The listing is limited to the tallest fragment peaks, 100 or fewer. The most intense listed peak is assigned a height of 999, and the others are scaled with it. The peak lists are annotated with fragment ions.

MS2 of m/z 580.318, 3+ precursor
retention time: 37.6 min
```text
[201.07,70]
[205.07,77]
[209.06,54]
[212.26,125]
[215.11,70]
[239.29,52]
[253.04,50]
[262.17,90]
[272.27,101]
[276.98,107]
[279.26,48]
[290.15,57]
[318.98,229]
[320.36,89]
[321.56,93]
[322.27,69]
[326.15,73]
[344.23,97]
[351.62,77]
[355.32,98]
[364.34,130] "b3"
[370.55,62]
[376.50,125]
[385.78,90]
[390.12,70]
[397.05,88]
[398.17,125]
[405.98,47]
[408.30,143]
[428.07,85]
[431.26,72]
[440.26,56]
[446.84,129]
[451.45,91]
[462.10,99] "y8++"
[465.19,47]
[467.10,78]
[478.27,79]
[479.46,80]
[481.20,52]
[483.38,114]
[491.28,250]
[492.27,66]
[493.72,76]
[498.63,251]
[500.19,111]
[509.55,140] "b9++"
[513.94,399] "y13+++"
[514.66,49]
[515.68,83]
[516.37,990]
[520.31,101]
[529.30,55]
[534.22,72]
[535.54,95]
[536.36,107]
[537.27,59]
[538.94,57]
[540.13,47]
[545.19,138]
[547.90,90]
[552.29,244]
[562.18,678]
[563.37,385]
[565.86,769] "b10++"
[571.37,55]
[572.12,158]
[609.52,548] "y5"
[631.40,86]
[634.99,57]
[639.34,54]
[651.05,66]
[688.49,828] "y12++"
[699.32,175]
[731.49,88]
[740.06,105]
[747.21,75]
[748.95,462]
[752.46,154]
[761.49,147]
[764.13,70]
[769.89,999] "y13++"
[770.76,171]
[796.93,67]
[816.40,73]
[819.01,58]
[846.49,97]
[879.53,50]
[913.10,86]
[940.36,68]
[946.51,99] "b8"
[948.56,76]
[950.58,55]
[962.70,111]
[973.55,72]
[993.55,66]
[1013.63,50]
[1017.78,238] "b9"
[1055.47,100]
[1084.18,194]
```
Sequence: SLYPLDKEAIFESVK - 0.98
PTMs: none
Theoretical neutral mass: 1737.9189 Da
Explained intensity: 29%

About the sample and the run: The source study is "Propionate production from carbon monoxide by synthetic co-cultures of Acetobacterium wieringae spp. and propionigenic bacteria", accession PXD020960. The study's record names Acetobacterium wieringae and Anaerotignum neopropionicum DSM 3847. Recorded for this sample: strain: Acetobacterium wieringae strain JM + Anaerotignum neopropionicum DSM 3847; material: cell pellet; treatment: carbon monoxide with 20 mM acetate; medium: basal medium with 1 mM formate, 0.1 g/L yeast extract, 20 mM acetate, CO/N2/CO2 (50:30:20) headspace; time: day 15; extract: SDS lysate, in-gel trypsin digest; fraction: gel slice 2. Digestion: trypsin. The peptide ions were fragmented by CID; the mass spectrometer was LTQ Orbitrap. Low-resolution MS/MS; allow 0.5 m/z on fragment masses.